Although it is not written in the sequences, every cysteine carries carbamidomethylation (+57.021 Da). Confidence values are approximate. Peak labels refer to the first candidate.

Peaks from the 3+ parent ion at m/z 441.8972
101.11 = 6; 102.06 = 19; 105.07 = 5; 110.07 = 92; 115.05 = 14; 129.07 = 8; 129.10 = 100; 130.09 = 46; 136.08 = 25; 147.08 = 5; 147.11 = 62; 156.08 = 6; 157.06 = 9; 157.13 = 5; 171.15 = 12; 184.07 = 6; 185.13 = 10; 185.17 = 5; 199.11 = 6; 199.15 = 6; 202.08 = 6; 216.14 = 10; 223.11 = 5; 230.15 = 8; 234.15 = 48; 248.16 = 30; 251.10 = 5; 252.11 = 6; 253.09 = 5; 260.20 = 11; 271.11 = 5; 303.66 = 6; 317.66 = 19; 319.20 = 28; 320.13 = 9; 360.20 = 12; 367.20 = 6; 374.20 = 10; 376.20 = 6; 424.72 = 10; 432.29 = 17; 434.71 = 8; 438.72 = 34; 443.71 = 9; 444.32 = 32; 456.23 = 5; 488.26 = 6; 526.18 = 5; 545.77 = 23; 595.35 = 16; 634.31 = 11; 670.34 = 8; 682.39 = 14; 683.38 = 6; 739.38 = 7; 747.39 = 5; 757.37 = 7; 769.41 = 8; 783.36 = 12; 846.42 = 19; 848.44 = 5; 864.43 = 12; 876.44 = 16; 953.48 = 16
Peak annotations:
147.11	y1
234.15	y2
252.11	b2
634.31	b5
317.66	b5++
747.39	b6
374.20	b6++
876.44	b7
438.72	b7++
488.26	b8++
545.77	b9++
129.10	y1-H2O
130.09	y1-NH3
216.14	y2-H2O
848.44	a7
101.11	imm(K)
102.06	imm(E)
110.07	imm(H)
Suggested sequence: HNRPEIEVDSK, 99%
Modified residues: none
Theoretical neutral mass: 1322.6579 Da
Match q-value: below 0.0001
Protein: Actin-related protein 2/3 complex subunit 4 (ARC19, A0A1D8PRU4)
Location: 33-43
Measured neutral mass: 1322.670 Da

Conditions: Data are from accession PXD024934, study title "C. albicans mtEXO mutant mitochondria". The sample is from Candida albicans. Sample details: material: isolated mitochondria; extract: FASP trypsin digest. Protease: trypsin. Instrument: LTQ Orbitrap Elite (fragmentation by HCD).